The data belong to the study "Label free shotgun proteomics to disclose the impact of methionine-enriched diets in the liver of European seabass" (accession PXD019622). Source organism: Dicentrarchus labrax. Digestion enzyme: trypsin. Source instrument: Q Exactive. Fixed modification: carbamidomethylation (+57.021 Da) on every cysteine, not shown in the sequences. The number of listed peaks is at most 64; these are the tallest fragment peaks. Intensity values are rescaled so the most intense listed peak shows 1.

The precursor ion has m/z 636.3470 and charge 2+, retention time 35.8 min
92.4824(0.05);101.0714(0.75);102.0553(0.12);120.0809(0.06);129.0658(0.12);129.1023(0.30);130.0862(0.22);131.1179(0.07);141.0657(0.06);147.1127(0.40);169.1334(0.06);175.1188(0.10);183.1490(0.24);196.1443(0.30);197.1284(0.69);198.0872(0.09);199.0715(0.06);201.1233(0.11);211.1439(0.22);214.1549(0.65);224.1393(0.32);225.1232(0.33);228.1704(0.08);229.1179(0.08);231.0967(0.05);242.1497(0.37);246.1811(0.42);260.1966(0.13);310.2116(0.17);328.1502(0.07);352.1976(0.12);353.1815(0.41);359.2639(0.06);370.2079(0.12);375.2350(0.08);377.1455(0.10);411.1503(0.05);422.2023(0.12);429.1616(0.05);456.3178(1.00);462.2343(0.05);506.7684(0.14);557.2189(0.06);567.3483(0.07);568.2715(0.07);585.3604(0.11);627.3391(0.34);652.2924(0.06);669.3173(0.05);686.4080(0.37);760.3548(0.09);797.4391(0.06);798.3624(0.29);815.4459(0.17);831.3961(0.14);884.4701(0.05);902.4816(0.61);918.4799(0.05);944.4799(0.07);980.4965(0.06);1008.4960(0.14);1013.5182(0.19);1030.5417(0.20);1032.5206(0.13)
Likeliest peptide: QLQSETEPIVK
Certainty: 99%
Modified residues: none
Formula: C55H94N14O20
Theoretical neutral mass: 1270.6769 Da
Precursor mass error: +2.0 ppm
Matched intensity: 75%
Backbone bonds with an ion: 9 of 10
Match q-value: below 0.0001
Neutral mass: 1270.679 Da
Order not fixed by the main ion series: Q1-L2
Fragment annotation: a1 101.0714, imm E 102.0553, y1-H2O 129.1023, y1-NH3 130.0862, y1 147.1127, internal PI-CO 183.1490, internal PI 211.1439, a2 214.1549, b2-H2O 224.1393, b2-NH3 225.1232, y2-H2O 228.1704, internal ET 231.0967, b2 242.1497, y2 246.1811, internal PIV 310.2116, internal TEP 328.1502, b3-H2O 352.1976, b3-NH3 353.1815, y3 359.2639, b3 370.2079, y4 456.3178, y9-H2O 2+ 506.7684, y5-H2O 567.3483, b5-H2O 568.2715, y5 585.3604, parent-H2O 2+ 627.3391, b6-H2O 669.3173, y6 686.4080, y7-H2O 797.4391, b7-H2O 798.3624, y7 815.4459, y8-H2O 884.4701, y8 902.4816, b9-H2O 1008.4960, y9-NH3 1013.5182, y9 1030.5417